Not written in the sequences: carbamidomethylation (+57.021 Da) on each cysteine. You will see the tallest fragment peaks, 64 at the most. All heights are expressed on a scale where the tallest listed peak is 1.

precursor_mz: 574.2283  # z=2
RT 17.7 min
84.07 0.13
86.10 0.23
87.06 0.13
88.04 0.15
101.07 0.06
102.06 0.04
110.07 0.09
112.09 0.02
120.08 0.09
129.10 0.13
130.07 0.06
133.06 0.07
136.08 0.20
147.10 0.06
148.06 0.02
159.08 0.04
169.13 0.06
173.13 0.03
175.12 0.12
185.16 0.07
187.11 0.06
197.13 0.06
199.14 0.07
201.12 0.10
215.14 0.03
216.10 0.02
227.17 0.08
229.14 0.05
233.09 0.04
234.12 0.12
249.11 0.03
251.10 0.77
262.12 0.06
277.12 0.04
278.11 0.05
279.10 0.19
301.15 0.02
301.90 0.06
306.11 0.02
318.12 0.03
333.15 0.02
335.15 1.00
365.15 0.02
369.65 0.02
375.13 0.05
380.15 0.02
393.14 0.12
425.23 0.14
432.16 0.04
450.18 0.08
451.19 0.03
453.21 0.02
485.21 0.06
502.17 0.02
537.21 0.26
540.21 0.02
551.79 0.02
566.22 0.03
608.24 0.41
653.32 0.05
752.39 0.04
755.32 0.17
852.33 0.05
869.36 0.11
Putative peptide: DYNFASDCR
Assignment confidence: very strong, 99%
Modifications: only the fixed ones
Molecular formula: C47H66N14O18S
Precursor mass error: +1.8 ppm
Explained intensity: 67%
Bond coverage: 7 of 8
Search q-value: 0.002
From protein: Mucin-2 (Muc2, Q80Z19)
Protein positions: 57-65
Taxon: Mus musculus
Observed mass: 1146.442 Da
Cleavage: one end was not made by the enzyme
Order not shown by the fragments: D1-Y2
Labelled peaks: 175.12 = y1, 335.15 = y2, 450.18 = y3, 537.21 = y4, 608.24 = y5, 755.32 = y6, 869.36 = y7, 279.10 = b2, 393.14 = b3, 540.21 = b4, 318.12 = y2-NH3, 432.16 = y3-H2O, 369.65 = y6-NH3++, 852.33 = y7-NH3, 375.13 = b3-H2O, 88.04 = a1, 251.10 = a2, 365.15 = a3, 159.08 = internal AS, 234.12 = internal NF-CO, 262.12 = internal NF, 278.11 = internal YN, 333.15 = internal NFA, 87.06 = imm(N), 112.09 = imm(R-NH3), 120.08 = imm(F), 136.08 = imm(Y)

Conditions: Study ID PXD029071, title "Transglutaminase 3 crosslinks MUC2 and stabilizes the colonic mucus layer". The sample was taken from Mus musculus. The study asks whether transglutaminase 3 (TGM3) cross-links the MUC2 mucin and stabilizes the colonic mucus layer. Colonic mucus from wild-type and Tgm3 knockout mice was separated by composite agarose-PAGE, and MUC2 bands were excised and analysed by LC-MS/MS to characterise the mucin. Conditions of this sample: strain: C57BL/6N; material: colonic mucus, MUC2 gel band; genotype: wild type. Enzymatic digestion was performed using trypsin. Note that the instrument was Q Exactive HF.